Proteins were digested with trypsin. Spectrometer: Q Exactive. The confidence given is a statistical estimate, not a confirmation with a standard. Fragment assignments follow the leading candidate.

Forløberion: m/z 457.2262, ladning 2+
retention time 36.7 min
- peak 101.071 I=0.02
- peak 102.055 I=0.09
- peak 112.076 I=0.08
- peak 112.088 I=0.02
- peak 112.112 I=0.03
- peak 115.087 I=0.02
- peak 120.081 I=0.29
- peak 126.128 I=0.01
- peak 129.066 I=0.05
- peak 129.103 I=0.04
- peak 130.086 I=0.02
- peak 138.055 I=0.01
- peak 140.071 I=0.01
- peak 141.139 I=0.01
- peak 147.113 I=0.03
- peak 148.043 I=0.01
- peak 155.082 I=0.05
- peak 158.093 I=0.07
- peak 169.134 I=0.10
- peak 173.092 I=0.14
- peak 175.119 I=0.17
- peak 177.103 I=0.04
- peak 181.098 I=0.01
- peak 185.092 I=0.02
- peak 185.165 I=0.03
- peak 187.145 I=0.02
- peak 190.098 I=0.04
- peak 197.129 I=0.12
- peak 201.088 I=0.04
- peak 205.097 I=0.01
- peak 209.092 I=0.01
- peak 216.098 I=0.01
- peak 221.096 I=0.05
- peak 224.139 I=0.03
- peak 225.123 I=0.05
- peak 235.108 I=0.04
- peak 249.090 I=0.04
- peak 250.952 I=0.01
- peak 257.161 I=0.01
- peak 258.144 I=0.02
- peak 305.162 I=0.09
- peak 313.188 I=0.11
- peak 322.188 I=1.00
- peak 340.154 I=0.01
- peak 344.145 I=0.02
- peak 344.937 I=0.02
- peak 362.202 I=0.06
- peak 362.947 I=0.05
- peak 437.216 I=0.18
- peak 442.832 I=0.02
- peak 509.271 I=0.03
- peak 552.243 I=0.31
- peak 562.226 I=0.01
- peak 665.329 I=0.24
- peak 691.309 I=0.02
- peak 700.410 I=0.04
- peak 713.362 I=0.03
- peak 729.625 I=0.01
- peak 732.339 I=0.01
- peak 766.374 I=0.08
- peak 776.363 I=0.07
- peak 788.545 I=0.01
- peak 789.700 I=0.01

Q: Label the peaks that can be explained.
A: y1 at 147.11 | y3 at 362.20 | y4 at 509.27 | y6 at 713.36 | b2 at 201.09 | b5 at 552.24 | y1-H2O at 129.10 | y1-NH3 at 130.09 | y2-H2O at 257.16 | y2-NH3 at 258.14 | a2 at 173.09 | Imm-Q at 101.07 | Imm-E at 102.06 | Imm-F at 120.08

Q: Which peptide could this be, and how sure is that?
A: AEGFFSQK (95%)

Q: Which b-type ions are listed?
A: b2 and b5.

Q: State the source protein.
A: Major facilitator superfamily (MFS) profile domain-containing protein (HMPREF9195_01655, A0AA87NRJ3, Treponema medium), residues 232 to 239.

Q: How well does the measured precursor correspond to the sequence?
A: The computed m/z is 457.2243; the error is therefore +4.1 ppm.

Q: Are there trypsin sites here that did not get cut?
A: No missed cleavages.